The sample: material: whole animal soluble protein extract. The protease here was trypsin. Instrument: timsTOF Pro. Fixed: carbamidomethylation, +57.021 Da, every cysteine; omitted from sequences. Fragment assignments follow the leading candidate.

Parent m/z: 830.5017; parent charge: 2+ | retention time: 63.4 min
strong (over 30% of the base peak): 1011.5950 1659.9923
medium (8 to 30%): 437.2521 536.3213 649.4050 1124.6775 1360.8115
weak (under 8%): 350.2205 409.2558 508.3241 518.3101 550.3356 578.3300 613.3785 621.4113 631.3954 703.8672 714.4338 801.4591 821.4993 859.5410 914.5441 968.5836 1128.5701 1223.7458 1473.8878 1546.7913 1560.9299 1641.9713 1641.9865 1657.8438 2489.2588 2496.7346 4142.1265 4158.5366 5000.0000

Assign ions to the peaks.
mz,ion
714.4338,y6
801.4591,y7 +S
914.5441,y8 +I
1011.5950,y9 +P
1124.6775,y10 +L
1223.7458,y11 +V
1360.8115,y12 +H
1473.8878,y13 +L
1560.9299,y14 +S
437.2521,b4
536.3213,b5 +V
649.4050,b6 +L
859.5410,b8 +PI
518.3101,b5-18
631.3954,b6-18
409.2558,a4
508.3241,a5
621.4113,a6
821.4993,parent-18(2+)
1659.9923,parent
350.2205,int. LHV

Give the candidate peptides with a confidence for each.
VSLHVLPISAQLVQR, very high